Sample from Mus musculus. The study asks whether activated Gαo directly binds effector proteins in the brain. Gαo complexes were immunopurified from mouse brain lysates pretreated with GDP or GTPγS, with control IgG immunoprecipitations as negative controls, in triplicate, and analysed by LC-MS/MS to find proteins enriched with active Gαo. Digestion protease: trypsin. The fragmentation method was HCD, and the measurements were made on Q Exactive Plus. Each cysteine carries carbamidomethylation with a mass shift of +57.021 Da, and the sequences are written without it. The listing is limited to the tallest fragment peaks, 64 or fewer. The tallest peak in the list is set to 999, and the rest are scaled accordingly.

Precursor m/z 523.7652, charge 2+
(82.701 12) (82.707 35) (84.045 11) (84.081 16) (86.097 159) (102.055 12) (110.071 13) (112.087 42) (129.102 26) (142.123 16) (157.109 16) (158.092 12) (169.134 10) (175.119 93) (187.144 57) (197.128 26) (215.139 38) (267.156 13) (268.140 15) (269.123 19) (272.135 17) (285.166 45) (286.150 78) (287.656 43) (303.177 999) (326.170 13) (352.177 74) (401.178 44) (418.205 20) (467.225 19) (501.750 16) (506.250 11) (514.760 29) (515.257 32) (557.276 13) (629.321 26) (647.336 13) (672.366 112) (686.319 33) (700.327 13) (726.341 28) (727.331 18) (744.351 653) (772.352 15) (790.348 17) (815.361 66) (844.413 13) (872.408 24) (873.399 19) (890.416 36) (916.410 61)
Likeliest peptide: LTEERDQR
P(correct): 0.99
Elemental formula: C41H71N15O17
Calculated monoisotopic mass: 1045.5152 Da
Precursor error: +0.6 ppm
Backbone bonds with an ion: 7 of 7
Protein: Unconventional myosin-XVIIIa (Myo18a, Q9JMH9)
Taxon: Mus musculus
Order not fixed by the main ion series: none
Fragment ions: 84.05 is E-H2O immonium | 86.10 is L/I immonium | 102.06 is E immonium | 112.09 is R-NH3 immonium | 157.11 is y1-H2O | 158.09 is y1-NH3 | 175.12 is y1 | 187.14 is a2 | 197.13 is b2-H2O | 215.14 is b2 | 272.14 is int(RD) | 285.17 is y2-H2O | 286.15 is y2-NH3 | 287.66 is y4++ | 303.18 is y2 | 326.17 is b3-H2O | 352.18 is y5++ | 401.18 is y3-NH3 | 418.21 is y3 | 467.23 is y7++ | 514.76 is precursor-H2O++ | 515.26 is precursor-H2O++ M+1 | 557.28 is y4-NH3 | 629.32 is b5 | 686.32 is y5-NH3 | 726.34 is b6-H2O | 727.33 is b6-NH3 | 744.35 is b6 | 815.36 is y6-NH3 | 844.41 is a7 | 872.41 is b7 | 916.41 is y7-NH3